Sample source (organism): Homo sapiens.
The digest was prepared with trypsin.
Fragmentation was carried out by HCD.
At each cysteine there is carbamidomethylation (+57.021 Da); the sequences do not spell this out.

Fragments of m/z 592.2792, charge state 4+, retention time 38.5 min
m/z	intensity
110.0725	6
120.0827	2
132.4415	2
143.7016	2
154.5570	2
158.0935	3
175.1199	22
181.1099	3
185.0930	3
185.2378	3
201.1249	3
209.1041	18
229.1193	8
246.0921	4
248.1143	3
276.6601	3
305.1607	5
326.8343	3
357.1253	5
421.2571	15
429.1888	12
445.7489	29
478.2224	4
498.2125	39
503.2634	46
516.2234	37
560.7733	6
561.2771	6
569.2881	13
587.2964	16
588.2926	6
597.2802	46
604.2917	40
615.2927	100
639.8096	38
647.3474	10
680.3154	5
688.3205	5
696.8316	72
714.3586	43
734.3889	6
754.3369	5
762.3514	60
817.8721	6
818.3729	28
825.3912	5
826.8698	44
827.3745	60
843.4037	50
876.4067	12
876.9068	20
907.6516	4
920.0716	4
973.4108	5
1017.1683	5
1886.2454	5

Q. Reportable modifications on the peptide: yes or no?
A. The answer is no.

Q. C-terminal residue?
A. That is arginine (R).

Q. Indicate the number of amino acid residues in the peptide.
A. Number of residues: 21.

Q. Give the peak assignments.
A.
m/z 175.1199: y1 +R
m/z 421.2571: y3 +VF
m/z 647.3474: y5 +PE
m/z 734.3889: y6 +S
m/z 445.7489: y7 2+ +R
m/z 503.2634: y8 2+ +D
m/z 560.7733: y9 2+ +D
m/z 604.2917: y10 2+ +S
m/z 639.8096: y11 2+ +A
m/z 696.8316: y12 2+ +N
m/z 762.3514: y13 2+ +M
m/z 826.8698: y14 2+ +E
m/z 876.4067: y15 2+ +V
m/z 209.1041: b2 +HA
m/z 429.1888: b4 +GY
m/z 516.2234: b5 +S
m/z 615.2927: b6 +V
m/z 714.3586: b7 +V
m/z 843.4037: b8 +E
m/z 158.0935: y1-NH3
m/z 305.1607: y2-NH3
m/z 688.3205: y12-NH3 2+
m/z 817.8721: y14-H2O 2+
m/z 248.1143: b3-H2O
m/z 498.2125: b5-H2O
m/z 597.2802: b6-H2O
m/z 825.3912: b8-H2O
m/z 181.1099: a2
m/z 587.2964: a6
m/z 185.0930: internal SP
m/z 201.1249: internal VE-CO
m/z 229.1193: internal VE
m/z 246.0921: internal MN
m/z 110.0725: H immonium
m/z 120.0827: F immonium
m/z 561.2771: y9 2+ 13C
m/z 827.3745: y14 2+ 13C
m/z 876.9068: y15 2+ 13C

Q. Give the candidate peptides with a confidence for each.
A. {"HAGYSVVEMNASDDRSPEVFR": 0.99}